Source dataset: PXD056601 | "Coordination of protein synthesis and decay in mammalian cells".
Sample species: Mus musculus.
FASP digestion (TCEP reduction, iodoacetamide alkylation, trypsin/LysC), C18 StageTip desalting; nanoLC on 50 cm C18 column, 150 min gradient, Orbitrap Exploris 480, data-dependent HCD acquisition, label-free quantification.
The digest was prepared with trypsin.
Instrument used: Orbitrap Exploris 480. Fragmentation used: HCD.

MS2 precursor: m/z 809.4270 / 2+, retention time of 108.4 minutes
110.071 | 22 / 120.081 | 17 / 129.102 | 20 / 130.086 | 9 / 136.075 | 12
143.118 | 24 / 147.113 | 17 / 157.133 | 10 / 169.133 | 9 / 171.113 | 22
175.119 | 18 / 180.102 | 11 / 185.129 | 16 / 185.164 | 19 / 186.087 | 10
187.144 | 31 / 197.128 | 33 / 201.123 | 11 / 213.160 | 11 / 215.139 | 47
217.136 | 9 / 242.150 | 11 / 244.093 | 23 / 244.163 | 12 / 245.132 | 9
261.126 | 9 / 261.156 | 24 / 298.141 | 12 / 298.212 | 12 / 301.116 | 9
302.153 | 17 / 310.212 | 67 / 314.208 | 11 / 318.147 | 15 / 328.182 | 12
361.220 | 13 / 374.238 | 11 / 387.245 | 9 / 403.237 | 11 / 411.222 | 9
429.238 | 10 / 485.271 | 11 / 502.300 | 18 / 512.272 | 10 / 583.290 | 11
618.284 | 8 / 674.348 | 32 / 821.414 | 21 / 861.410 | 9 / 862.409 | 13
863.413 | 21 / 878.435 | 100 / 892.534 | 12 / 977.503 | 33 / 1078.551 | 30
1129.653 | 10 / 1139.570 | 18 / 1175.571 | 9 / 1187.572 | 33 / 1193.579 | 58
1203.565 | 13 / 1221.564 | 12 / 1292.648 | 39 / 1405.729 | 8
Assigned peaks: 129.102 (y1-H2O), 130.086 (y1-NH3), 143.118 (a2), 147.113 (y1), 171.113 (b2), 242.150 (b3), 1129.653 (y10)
Sequence: AVASC[Carbamidomethyl]SEEAVQILLK [0.90]
PTMs: carbamidomethylation on C5
Chemical formula: C69H120N18O24S
Cleavages seen: 4 of 14
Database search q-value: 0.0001
Taxon: Mus musculus
Residues the ladder does not order: A1-V2, S4-C5, S6-L14